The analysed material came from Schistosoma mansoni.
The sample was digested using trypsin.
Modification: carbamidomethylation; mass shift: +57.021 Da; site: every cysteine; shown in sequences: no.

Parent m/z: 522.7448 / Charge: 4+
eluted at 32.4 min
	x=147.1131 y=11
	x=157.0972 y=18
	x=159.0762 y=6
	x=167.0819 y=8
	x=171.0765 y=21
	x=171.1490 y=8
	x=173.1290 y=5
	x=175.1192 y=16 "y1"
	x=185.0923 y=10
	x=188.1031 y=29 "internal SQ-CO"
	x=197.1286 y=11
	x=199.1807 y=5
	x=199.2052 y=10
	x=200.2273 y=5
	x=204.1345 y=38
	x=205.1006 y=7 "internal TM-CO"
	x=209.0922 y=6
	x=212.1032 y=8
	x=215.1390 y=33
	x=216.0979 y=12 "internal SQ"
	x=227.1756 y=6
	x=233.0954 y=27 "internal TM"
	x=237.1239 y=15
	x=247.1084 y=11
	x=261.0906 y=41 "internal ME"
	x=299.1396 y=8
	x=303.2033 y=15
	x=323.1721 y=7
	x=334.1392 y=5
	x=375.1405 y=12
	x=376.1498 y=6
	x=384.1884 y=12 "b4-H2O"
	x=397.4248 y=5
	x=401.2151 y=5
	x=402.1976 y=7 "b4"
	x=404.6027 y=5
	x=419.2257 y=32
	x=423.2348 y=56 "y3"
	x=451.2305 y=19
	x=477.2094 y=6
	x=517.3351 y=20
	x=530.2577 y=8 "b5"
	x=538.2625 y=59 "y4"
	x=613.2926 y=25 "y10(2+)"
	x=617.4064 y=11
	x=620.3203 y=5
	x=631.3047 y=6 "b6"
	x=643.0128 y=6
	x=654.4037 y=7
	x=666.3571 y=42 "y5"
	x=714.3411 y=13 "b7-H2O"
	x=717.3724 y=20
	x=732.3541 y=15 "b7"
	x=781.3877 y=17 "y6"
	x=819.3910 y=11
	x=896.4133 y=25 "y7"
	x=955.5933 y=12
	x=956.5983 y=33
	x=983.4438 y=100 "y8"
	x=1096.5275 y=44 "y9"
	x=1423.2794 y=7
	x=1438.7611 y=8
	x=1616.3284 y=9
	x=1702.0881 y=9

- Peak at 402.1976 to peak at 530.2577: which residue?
  The gap comes to 128.0601. The residue that fits is glutamine (Q), residue mass 128.0586.

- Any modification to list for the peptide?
  No, nothing to report.

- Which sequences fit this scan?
  KGESQTTMELSDDKDFTR
ID confidence: very strong, 99%
Other possibilities: none found

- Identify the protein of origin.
  T-complex protein 1 subunit gamma (A0A3Q0KEY1), residues 253 to 270.